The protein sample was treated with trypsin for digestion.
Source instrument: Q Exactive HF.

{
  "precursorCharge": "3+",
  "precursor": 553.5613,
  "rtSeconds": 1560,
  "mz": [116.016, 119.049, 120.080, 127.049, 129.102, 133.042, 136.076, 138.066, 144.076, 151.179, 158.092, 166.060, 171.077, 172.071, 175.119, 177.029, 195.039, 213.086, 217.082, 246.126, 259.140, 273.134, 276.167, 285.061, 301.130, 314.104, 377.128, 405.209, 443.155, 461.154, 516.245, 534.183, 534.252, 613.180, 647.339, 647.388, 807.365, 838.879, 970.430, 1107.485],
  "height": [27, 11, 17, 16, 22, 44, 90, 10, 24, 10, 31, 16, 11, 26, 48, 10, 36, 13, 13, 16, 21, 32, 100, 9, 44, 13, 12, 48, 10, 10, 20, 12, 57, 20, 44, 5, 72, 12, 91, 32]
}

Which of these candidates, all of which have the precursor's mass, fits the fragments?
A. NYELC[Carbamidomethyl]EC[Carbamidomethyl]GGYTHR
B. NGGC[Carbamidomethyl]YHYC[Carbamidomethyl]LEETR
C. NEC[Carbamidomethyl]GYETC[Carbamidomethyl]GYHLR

NGGC[Carbamidomethyl]YHYC[Carbamidomethyl]LEETR, listed as B.

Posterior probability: 99%
Annotated peaks:
- y2, 276.167
- y7, 970.430
- immonium Y, 136.076
- y6, 807.365
- y4, 534.252
- y1, 175.119
- y3, 405.209
- y5, 647.339
- int. YH, 301.130
- immonium C(cam), 133.042
- y8, 1107.485
- int. YH-CO, 273.134
- y1-NH3, 158.092
- b2, 172.071
- a2, 144.076
- y2-NH3, 259.140
- y4-H2O, 516.245